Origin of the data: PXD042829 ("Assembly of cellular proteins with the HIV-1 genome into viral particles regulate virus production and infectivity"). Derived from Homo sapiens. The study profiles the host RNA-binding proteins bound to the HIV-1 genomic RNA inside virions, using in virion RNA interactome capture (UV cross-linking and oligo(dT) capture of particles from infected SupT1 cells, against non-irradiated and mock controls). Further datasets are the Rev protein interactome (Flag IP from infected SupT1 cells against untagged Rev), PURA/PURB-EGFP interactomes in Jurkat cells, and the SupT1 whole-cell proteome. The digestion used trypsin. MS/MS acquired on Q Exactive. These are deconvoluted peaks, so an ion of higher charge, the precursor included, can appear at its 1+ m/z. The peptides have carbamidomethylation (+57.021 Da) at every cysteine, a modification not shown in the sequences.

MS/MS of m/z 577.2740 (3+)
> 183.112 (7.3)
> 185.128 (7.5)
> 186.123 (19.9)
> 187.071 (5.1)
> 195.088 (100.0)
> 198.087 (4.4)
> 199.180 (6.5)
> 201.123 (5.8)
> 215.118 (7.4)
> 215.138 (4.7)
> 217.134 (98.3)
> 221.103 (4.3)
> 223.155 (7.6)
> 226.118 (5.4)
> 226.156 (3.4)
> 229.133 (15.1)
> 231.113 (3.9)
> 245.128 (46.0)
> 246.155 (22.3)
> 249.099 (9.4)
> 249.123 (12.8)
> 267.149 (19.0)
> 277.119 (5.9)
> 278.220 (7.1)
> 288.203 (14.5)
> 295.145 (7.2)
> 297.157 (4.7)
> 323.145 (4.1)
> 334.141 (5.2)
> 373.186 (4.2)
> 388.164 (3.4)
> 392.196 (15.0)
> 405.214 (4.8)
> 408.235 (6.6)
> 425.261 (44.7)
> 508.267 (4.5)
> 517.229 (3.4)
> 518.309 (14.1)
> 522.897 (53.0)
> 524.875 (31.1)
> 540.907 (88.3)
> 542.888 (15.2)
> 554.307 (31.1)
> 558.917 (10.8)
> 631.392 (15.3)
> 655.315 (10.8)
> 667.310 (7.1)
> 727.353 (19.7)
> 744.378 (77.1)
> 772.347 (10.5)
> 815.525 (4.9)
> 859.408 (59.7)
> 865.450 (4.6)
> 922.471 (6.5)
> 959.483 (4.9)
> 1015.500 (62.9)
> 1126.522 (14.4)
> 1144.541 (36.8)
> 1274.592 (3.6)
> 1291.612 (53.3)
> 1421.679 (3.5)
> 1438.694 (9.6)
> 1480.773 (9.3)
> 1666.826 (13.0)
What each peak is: 288.20 = y2 +IR, 425.26 = y3 +H, 554.31 = y4 +E, 744.38 = y5 +W[+3.9949], 859.41 = y6 +D, 1015.50 = y8 +GV, 1144.54 = y9 +E, 1291.61 = y10 +F, 1438.69 = y11 +F, 195.09 = b2 +GH, 772.35 = b7, 408.24 = y3-NH3, 727.35 = y5-NH3, 1126.52 = y9-H2O, 1274.59 = y10-NH3, 187.07 = int(EG), 217.13 = int(PF-CO), 245.13 = int(PF), 249.12 = int(FE-CO), 267.15 = int(FF-CO), 277.12 = int(FE), 295.15 = int(FF), 334.14 = int(FEG), 392.20 = int(PFF)
Peptide call: GHPFFEGVDW[+3.9949]EHIR
Probability correct: 0.90
Other candidates: none in contention
Modified residues: oxidation to kynurenine on W10; Bond coverage: 11 of 13; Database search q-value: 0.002; Source protein: Serine/threonine-protein kinase 38-like (STK38L, Q9Y2H1); Position in protein: 379-392; Protein's organism: Homo sapiens